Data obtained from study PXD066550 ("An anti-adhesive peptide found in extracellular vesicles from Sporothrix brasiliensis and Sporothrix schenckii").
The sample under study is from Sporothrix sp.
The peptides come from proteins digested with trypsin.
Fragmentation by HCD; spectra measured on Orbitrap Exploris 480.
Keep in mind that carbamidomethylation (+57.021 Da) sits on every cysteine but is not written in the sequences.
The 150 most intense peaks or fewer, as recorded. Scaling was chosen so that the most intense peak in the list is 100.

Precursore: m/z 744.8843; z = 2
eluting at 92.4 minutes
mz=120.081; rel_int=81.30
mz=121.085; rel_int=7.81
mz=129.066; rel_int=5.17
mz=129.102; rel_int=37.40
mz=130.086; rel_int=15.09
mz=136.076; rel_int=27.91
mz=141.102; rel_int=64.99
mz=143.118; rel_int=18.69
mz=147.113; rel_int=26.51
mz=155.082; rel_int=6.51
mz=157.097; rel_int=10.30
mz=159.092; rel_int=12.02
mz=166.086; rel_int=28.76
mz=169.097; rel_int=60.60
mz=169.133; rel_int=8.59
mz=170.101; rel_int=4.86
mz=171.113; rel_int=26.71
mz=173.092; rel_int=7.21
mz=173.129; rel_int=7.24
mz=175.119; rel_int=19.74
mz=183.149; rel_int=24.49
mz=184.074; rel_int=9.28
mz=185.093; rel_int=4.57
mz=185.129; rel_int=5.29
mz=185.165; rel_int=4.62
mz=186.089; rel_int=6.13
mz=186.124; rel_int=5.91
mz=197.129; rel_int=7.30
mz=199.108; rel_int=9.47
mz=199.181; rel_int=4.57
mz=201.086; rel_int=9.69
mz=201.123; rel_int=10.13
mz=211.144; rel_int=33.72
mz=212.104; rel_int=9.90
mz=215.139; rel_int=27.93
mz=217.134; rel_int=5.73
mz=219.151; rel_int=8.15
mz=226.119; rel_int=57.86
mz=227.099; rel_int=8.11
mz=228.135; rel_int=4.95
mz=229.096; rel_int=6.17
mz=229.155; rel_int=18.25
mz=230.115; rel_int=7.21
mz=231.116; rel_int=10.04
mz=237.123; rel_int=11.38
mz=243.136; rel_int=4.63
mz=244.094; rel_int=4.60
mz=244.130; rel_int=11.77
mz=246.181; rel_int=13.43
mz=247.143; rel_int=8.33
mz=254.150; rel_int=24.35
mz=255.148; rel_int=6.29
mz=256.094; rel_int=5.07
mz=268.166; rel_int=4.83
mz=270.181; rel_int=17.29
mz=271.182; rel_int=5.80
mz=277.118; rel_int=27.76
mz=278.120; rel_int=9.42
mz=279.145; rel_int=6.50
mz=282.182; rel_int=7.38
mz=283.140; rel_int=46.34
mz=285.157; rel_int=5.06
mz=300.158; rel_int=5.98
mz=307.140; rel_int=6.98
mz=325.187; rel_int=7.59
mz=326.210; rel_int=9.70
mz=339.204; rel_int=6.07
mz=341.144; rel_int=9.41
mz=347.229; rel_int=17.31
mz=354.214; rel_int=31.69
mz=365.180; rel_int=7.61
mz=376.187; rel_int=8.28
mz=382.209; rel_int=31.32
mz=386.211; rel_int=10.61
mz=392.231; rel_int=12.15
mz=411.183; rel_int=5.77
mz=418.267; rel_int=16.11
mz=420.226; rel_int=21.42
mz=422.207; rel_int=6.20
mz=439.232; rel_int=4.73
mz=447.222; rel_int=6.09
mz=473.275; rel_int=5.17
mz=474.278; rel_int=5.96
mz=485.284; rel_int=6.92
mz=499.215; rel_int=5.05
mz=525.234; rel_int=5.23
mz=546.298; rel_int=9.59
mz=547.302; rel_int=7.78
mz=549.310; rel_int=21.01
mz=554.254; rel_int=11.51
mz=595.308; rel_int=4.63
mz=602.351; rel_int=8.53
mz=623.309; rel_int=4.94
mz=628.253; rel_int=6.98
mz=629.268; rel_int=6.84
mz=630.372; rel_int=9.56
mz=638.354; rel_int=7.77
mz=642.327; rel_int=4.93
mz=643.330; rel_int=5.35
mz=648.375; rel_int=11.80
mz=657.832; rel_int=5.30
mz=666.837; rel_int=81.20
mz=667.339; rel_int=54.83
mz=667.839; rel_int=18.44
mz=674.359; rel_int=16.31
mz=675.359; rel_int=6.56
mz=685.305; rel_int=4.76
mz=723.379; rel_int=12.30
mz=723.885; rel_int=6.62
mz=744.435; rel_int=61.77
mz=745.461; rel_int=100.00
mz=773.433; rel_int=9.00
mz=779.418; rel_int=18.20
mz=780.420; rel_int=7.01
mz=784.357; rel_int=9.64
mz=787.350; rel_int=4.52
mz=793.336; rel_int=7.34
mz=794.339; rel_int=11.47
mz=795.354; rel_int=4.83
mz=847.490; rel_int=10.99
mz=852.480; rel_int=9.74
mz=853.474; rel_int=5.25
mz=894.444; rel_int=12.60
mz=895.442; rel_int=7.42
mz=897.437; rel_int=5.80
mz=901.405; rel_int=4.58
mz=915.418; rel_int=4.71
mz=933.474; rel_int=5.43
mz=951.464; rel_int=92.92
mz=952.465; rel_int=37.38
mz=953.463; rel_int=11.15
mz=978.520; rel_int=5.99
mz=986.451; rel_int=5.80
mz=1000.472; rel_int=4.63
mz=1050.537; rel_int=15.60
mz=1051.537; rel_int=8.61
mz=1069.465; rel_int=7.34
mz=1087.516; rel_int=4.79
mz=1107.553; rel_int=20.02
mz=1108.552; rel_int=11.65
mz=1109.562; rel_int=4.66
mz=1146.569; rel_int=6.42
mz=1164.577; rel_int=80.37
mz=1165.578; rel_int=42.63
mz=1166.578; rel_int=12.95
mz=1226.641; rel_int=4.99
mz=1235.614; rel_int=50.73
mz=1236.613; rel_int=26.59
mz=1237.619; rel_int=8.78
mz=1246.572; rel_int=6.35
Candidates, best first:
1. [+43.0058]-LPAGGVGDMVMATVK: more likely than not
Observed mass: 1487.754 Da
Ion assignments: y9 (951.464), y14++ (666.837), y12 (1164.577), PAG internal (226.119), y14++ isotope (667.339), y13 (1235.614), PAGG internal (283.140), y12 isotope (1165.578), a1 (129.102), y9 isotope (952.465), a4 (354.214), b4 (382.209), y13 isotope (1236.613), y1 (147.113), b2 (254.150), y5 (549.310), y11 (1107.553), y14++ 2nd isotope (667.839), y2-NH3 (229.155), y7 (779.418), y3 (347.229), y4 (418.267), y10 (1050.537), y1-NH3 (130.086), y2 (246.181), y12 2nd isotope (1166.578), y8 (894.444), y6 (648.375), y11 isotope (1108.552), y9 2nd isotope (953.463), b1 (157.097), y13 2nd isotope (1237.619), y10 isotope (1051.537), b3 (325.187), y8 isotope (895.442), y7 isotope (780.420), y12-H2O (1146.569), AGG internal (186.089), y14-H2O++ (657.832), AGGV internal (285.157), b5 (439.232), y11 2nd isotope (1109.562)